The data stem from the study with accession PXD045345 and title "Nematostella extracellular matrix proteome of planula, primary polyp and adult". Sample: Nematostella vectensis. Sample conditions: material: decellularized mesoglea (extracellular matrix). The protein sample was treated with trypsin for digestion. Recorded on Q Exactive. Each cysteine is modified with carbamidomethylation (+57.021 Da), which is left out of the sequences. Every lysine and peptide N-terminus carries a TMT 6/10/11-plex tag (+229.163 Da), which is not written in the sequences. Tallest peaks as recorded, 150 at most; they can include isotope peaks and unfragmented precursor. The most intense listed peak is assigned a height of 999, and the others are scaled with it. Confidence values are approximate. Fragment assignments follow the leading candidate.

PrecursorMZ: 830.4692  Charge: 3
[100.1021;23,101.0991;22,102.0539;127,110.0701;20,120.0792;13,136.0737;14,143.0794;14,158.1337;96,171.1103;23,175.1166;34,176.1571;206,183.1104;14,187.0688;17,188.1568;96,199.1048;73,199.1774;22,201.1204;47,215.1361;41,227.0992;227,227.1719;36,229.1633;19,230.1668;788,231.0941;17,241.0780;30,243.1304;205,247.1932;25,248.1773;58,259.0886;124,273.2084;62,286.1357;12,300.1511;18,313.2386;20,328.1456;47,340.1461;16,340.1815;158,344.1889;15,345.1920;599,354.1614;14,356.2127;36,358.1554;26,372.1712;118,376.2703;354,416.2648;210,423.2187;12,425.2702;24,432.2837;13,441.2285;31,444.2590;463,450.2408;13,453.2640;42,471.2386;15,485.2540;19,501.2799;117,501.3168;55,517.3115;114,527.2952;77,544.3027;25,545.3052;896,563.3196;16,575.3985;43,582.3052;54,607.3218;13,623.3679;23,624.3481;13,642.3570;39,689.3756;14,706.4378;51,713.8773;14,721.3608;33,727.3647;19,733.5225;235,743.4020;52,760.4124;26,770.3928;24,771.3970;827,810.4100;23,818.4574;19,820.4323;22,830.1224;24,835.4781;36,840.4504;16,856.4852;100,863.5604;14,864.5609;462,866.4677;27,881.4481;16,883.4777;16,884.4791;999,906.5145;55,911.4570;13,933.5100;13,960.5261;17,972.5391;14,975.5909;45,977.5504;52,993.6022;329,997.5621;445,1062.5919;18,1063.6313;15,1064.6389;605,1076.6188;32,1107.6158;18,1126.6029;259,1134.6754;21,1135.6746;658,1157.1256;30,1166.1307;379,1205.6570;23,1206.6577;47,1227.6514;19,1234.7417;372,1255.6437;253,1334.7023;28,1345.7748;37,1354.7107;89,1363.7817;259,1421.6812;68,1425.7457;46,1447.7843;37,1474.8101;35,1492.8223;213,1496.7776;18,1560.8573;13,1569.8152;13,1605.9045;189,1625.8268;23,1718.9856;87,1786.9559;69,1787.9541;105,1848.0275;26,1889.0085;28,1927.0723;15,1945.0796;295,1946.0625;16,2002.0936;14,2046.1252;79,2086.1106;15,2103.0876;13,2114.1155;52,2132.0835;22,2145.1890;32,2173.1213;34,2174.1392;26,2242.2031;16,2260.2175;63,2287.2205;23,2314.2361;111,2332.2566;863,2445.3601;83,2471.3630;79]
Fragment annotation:
m/z 884.48: b6
m/z 545.31: b3
m/z 771.40: b5
m/z 230.17: whole tag
m/z 1135.67: y6
m/z 1064.64: y5
m/z 345.19: b1
m/z 444.26: b2
m/z 864.56: y3
m/z 997.56: b7
m/z 1234.74: y7
m/z 376.27: y1
m/z 993.60: y4
m/z 1945.08: y13
m/z 1126.60: b8
m/z 1363.78: y8
m/z 1255.64: b9
m/z 733.52: y2
m/z 227.10: internal PE
m/z 1492.82: y9
m/z 416.26: a2
m/z 243.13: internal EI
m/z 1605.90: y10
m/z 340.18: internal PEI
m/z 102.05: imm E
m/z 259.09: internal EE
m/z 372.17: internal LEE
m/z 517.31: a3
m/z 856.49: a6
m/z 1354.71: b10
m/z 1718.99: y11
m/z 2046.13: y14
m/z 527.30: b3-H2O
m/z 199.10: internal TP
m/z 582.31: internal PEILE
m/z 2114.12: b15
m/z 743.40: a5
m/z 201.12: internal VT
m/z 328.15: internal TPE
m/z 1425.75: b11
m/z 975.59: y4-H2O
m/z 453.26: internal PEIL
m/z 215.14: internal EI-CO
m/z 642.36: b4
m/z 1345.77: y8-H2O
m/z 227.17: internal IL
m/z 356.21: internal EIL
m/z 1474.81: y9-H2O
m/z 2145.19: y15
m/z 441.23: internal TPEI
m/z 241.08: internal EE-H2O
m/z 866.47: b6-H2O
m/z 358.16: internal EEV
m/z 1848.03: y12
m/z 1625.83: b13
m/z 171.11: internal VA
m/z 199.18: internal IL-CO
m/z 485.25: internal EILE
m/z 1227.65: a9
m/z 300.15: internal EVA
m/z 1496.78: b12
m/z 231.09: internal EE-CO
m/z 340.15: internal EEV-H2O
m/z 471.24: internal LEEV
m/z 2086.11: a15
m/z 1927.07: y13-H2O
m/z 689.38: internal AEMK
m/z 143.08: internal AA
m/z 354.16: internal LEE-H2O
m/z 183.11: internal VT-H2O
m/z 624.35: b4-H2O
Assignment: DVTPEILEEVAAEMKK 90%
Modified residues: only the fixed ones
Chemical formula: C102[13C]12H192N21[15N]3O34S
Calculated monoisotopic mass: 2488.4067 Da
Bonds covered: 15 of 15
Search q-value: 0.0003
Observed mass: 2488.386 Da